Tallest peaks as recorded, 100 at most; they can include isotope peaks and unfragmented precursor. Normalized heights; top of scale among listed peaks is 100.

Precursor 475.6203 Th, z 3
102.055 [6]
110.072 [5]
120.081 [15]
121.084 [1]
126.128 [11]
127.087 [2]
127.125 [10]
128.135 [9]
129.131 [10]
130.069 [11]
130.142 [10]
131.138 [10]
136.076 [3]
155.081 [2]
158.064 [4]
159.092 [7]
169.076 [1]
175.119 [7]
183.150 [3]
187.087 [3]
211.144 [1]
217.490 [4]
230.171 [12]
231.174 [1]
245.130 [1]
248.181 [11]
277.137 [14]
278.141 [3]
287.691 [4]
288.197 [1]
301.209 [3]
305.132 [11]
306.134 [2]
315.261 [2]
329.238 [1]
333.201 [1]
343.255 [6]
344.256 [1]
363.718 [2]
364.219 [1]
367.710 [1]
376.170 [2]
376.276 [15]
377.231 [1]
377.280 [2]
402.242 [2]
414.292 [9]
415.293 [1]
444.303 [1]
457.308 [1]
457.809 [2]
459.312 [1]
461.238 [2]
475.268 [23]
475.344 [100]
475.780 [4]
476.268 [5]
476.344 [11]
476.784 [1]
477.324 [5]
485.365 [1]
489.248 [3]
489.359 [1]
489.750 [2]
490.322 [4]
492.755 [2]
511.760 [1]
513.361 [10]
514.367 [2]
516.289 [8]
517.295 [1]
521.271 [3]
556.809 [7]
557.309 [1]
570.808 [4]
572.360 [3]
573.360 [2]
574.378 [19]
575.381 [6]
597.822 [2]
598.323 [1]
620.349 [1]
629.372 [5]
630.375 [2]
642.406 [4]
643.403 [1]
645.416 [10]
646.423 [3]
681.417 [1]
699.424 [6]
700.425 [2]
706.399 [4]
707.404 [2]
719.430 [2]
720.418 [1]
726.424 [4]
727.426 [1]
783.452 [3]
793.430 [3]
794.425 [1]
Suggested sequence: [TMT6plex]-ALVEGPLNNLR [firm, 99%]
Modifications: a TMT 6/10/11-plex tag on the N-terminus
Formula: C60[13C]4H110N17[15N]O18
Theoretical neutral mass: 1423.8350 Da
Bonds covered: 10 of 10
Protein: Regulator of nonsense transcripts 1 (Upf1, A0A0U1RS25)
Location: 903-913
Residues whose order the peaks leave open: none
What each peak is:
175.119  y1
288.197  y2
402.242  y3
516.289  y4
629.372  y5
726.424  y6
363.718  y6++
783.452  y7
301.209  b1
414.292  b2
513.361  b3
642.406  b4
699.424  b5
681.417  b5-H2O
485.365  a3
102.055  imm(E)
230.171  intact tag
126.128  reporter
127.125  reporter
128.135  reporter
129.131  reporter
130.142  reporter
131.138  reporter
231.174  intact tag isotope
364.219  y6++ isotope
415.293  b2 isotope
514.367  b3 isotope
517.295  y4 isotope
630.375  y5 isotope
700.425  b5 isotope
727.426  y6 isotope

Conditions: Species sampled: Rattus norvegicus. The peptides come from proteins digested with trypsin. Run on Q Exactive HF, fragmented with HCD.